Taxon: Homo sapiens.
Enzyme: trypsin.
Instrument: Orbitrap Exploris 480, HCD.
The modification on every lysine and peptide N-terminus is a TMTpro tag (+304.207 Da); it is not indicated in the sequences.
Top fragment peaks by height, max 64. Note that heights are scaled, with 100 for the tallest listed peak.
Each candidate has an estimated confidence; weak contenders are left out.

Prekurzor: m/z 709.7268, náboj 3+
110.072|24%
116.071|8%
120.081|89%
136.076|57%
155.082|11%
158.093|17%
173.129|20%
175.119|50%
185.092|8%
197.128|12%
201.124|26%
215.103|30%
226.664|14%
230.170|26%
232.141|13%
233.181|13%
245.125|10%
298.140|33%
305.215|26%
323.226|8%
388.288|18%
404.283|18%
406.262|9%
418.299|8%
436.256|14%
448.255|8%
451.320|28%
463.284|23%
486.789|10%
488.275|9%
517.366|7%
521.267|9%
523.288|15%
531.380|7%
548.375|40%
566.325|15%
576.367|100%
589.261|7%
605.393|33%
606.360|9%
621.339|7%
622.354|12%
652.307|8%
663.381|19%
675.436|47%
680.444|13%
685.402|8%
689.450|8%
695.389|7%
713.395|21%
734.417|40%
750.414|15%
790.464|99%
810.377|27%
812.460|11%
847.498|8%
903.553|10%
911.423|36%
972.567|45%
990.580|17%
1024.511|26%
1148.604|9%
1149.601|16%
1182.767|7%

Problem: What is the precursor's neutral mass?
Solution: Taking the proton mass 1.00728 off the m/z and then multiplying by 3 gives 2126.159 Da.

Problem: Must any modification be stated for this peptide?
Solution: No, none to report.

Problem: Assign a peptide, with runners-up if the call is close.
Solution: TGIVDISILTTGMSATSR
Match confidence: 0.99

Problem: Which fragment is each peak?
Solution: 175.119 = y1, 521.267 = y5, 652.307 = y6, 810.377 = y8, 911.423 = y9, 1024.511 = y10, 406.262 = b1, 463.284 = b2, 576.367 = b3, 675.436 = b4, 790.464 = b5, 903.553 = b6, 990.580 = b7, 158.093 = y1-NH3, 245.125 = y2-NH3, 972.567 = b7-H2O, 548.375 = a3, 173.129 = IS-CO internal, 201.124 = IS internal, 215.103 = VD internal, 305.215 = intact tag

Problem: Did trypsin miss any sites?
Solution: The peptide contains none.

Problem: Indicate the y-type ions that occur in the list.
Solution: y1, y5, y6, y8, y9 and y10.

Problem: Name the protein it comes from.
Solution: DNA replication licensing factor MCM4 (MCM4, P33991), residues 778 to 795.